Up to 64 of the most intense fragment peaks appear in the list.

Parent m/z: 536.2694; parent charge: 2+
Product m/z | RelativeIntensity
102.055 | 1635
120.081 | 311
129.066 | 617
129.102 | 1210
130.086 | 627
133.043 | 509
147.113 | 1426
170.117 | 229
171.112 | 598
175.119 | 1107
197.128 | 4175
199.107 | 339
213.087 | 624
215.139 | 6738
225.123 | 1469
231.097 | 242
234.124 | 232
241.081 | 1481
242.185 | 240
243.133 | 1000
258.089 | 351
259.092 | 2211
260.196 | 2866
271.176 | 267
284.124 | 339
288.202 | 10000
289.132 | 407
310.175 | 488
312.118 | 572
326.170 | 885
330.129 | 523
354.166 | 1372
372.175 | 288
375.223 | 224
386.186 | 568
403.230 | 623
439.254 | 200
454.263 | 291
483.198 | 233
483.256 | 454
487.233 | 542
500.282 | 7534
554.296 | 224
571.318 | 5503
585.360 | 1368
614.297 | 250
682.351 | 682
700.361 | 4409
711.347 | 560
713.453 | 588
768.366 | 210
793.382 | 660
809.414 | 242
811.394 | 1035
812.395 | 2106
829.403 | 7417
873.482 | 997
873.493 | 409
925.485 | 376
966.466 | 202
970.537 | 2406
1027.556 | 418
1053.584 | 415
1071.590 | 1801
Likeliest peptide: EIEEAPDIR
Reliability: 99%
Alternatives: none
PTMs: none
Molecular formula: C45H74N12O18
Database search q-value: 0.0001
Precursor neutral mass: 1070.524 Da
Residues the ladder does not order: E1-I2
Matched peaks: 288.202 (y2+), 500.282 (y4+), 829.403 (y7+), 215.139 (a2+), 571.318 (y5+), 700.361 (y6+), 259.092 (int(EE)), 102.055 (a1+), 241.081 (int(EE-H2O)), 225.123 (b2-H2O+), 354.166 (b3-H2O+), 175.119 (y1+), 811.394 (y7-H2O+), 243.133 (b2+), 326.170 (int(PDI)), 682.351 (y6-H2O+), 213.087 (int(PD)), 403.230 (y3+), 312.118 (int(EEA-H2O)), 330.129 (int(EEA)), 483.256 (y4-NH3+), 284.124 (int(APD)), 372.175 (b3+), 271.176 (y2-NH3+), 231.097 (int(EE-CO)), 554.296 (y5-NH3+)

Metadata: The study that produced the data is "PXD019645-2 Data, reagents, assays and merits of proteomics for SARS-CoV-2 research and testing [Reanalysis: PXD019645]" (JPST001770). The digestion used trypsin. Which instrument? Orbitrap Fusion Lumos.